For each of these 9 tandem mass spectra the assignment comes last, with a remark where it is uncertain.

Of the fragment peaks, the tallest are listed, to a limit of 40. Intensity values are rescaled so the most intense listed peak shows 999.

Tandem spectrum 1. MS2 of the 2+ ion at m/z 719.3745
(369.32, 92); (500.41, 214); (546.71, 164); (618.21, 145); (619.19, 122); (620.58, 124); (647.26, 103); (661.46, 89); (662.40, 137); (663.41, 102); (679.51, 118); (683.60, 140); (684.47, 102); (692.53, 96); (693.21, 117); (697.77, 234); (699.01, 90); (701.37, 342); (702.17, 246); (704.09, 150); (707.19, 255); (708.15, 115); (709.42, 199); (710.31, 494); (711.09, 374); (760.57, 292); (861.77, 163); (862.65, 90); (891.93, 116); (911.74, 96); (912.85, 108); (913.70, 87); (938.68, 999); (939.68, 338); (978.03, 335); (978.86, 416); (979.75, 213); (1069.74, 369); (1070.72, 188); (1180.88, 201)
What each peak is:
y8 938.68
y9 +M 1069.74
y11++ +AV 620.58
b4 369.32
b5 +M 500.41
parent-H2O++ 710.31
y8 iso1 939.68
y9 iso1 1070.72
Best candidate: VVAVMPSSYSIER [50%]

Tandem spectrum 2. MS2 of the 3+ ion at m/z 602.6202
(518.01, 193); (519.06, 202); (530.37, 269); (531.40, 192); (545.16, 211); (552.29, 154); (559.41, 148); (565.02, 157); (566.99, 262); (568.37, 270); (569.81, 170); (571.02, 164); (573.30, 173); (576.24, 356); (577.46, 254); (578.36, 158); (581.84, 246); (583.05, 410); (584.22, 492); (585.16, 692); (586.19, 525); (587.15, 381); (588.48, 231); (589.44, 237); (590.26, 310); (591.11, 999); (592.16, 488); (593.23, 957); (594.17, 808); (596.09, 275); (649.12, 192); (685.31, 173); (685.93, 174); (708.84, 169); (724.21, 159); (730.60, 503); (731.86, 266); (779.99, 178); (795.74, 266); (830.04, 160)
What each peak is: none
Best candidate: no peptide assigned

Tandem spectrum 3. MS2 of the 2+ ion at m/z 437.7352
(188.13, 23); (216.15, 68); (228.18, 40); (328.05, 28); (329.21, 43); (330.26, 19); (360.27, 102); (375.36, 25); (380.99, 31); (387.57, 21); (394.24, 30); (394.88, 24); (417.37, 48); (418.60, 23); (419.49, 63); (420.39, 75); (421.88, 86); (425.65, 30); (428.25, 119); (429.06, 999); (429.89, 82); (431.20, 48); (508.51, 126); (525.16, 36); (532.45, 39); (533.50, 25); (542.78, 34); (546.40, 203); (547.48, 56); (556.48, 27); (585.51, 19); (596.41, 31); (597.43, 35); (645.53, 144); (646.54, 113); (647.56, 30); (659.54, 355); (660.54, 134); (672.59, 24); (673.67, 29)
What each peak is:
y3 +ELR 417.37
y4 +E 546.40
y5 +L 659.54
b2 +NT 216.15
b3 +L 329.21
a2 188.13
parent-H2O++ 429.06
y4 iso1 547.48
y5 iso1 660.54
Best candidate: NTLEELR [40%]

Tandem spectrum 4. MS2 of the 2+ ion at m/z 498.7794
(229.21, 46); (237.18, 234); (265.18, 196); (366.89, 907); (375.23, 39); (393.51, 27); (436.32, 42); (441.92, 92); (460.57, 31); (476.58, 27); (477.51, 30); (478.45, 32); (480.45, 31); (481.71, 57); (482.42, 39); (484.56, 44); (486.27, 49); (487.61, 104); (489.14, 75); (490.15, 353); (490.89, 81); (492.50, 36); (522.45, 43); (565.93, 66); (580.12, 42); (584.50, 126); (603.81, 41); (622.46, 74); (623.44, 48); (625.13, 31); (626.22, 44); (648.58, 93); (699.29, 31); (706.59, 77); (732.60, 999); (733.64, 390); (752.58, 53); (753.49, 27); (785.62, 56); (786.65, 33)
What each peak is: none
Best candidate: not identified

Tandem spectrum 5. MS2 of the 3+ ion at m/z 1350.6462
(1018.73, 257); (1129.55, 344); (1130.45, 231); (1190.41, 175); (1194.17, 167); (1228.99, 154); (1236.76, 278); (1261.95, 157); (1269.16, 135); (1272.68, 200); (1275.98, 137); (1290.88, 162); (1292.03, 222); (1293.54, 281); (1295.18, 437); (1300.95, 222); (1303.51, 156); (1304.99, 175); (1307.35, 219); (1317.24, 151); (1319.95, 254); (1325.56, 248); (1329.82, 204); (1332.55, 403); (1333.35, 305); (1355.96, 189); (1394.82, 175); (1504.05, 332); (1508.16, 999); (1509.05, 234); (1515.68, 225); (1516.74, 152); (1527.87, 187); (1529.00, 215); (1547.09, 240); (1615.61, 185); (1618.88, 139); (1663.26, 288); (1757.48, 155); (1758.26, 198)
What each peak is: none
Best candidate: none found

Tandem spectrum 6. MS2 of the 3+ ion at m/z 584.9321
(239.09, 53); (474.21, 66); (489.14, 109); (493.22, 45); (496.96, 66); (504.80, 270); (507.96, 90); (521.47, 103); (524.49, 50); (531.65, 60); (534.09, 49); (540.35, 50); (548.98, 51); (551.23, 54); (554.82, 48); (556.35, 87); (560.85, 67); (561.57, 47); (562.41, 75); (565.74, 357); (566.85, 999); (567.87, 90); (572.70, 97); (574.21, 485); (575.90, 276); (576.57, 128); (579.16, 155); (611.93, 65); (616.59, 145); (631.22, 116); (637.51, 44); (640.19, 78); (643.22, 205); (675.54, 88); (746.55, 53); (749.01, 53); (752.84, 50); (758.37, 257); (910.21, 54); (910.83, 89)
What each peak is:
y4 474.21
y7 +GSG 675.54
y8 +A 746.55
b2 +TH 239.09
b5 +ANP 521.47
b12++ 611.93
y15-H2O++ 749.01
parent-H2O+++ 579.16
Best candidate: THANPHDAYAGSGNQGR [65%]

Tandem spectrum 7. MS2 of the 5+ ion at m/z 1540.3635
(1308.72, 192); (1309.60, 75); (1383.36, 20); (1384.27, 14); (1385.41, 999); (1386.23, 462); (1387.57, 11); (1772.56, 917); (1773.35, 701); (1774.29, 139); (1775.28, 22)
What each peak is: none
Best candidate: unidentified

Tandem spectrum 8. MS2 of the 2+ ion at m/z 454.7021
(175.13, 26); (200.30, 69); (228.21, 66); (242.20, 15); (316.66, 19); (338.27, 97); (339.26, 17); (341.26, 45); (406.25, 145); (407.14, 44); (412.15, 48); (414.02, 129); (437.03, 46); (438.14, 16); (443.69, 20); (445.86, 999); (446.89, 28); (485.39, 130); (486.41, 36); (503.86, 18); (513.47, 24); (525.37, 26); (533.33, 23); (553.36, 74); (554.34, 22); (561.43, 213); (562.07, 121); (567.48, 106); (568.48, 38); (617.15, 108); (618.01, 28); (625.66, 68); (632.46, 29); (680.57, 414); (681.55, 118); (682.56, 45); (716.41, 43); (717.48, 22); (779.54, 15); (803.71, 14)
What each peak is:
y1 +R 175.13
y5 562.07
Best candidate: VMDTGNDR via the M+1 peak [50%]

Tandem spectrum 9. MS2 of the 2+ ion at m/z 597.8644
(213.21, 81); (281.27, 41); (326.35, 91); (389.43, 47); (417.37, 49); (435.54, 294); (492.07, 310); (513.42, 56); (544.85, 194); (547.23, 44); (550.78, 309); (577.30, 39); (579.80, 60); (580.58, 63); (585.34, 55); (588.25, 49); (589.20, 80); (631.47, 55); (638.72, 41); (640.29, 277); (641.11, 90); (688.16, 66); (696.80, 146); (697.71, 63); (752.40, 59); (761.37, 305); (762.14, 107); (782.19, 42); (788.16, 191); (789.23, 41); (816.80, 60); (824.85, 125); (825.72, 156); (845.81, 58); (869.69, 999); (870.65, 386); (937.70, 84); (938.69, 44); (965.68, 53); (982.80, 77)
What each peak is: none
Best candidate: unknown

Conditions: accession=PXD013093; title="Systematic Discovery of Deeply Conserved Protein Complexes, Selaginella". The biological source of the sample is Selaginella moellendorffii. Co-fractionation mass spectrometry of a native protein extract from the spike moss Selaginella moellendorffii to discover conserved protein complexes. One extract from green tissue was separated by size exclusion chromatography and by a triple-column ion exchange series, and each fraction was analysed by LC-MS/MS. Digestion was done with trypsin. Instrument of acquisition: Orbitrap Fusion Lumos. Fragment m/z values are accurate only to about 0.5.